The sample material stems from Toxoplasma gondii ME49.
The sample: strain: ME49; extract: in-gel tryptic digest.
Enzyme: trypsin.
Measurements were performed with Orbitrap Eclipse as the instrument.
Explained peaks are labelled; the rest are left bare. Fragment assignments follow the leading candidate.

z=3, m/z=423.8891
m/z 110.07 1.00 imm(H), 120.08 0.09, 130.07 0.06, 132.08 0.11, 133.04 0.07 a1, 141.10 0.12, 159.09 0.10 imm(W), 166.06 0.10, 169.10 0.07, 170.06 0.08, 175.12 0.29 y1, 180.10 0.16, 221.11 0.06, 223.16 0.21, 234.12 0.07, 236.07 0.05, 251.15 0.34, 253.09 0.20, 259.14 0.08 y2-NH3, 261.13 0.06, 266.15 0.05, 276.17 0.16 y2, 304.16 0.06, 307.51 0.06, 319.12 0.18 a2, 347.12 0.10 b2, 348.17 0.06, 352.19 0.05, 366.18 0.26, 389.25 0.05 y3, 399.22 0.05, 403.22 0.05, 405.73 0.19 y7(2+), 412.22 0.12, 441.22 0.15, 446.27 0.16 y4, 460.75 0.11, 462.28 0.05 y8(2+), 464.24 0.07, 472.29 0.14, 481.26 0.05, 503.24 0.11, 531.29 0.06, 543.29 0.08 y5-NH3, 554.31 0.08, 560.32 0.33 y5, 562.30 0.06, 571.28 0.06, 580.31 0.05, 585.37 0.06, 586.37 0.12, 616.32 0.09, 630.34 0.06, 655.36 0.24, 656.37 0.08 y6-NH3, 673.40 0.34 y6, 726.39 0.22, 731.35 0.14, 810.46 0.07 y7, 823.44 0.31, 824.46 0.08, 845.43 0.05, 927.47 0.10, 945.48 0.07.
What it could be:
#1 C[Carbamidomethyl]WLHLNGITR [0.99]
Modified residues: carbamidomethylation on C1
Calculated monoisotopic mass: 1268.6448 Da
Error: +0.5 ppm
Explained intensity: 40%
Backbone bonds with an ion: 8 of 9
Protein match: Sortilin, putative (TGME49_290160, S8F3E1)
Observed mass: 1268.645 Da
Residues the ladder does not order: C1-W2